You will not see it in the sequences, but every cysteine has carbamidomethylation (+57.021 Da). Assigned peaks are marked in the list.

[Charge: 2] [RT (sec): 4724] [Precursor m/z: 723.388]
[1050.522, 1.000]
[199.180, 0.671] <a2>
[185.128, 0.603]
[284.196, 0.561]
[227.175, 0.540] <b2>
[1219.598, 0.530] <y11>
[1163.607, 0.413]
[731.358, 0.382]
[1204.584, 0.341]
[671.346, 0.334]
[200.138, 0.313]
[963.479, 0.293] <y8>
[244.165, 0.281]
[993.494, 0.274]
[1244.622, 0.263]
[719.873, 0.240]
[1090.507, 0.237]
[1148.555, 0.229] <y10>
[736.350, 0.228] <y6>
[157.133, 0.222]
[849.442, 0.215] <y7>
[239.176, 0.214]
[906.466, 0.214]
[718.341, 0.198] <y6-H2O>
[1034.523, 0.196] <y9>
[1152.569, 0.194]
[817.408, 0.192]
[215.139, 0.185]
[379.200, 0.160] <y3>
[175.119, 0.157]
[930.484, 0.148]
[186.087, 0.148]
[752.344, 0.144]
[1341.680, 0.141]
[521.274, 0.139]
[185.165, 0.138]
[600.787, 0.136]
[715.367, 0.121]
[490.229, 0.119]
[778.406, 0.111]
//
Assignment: LLANANLEEVTMK (high)
Modifications: none; Theoretical neutral mass: 1444.7596 Da; Share of listed intensity explained: 29%; Bonds covered: 7 of 12; Observed mass: 1444.761 Da

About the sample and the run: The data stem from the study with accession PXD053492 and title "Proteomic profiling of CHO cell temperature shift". Species: Cricetulus griseus. Sample conditions: strain: CHO-K1 (monoclonal antibody producing); material: cells; medium: SFM-II; treatment: 37 °C (no shift). Proteolysis was carried out with trypsin. Instrument: Orbitrap Eclipse (fragmentation by HCD).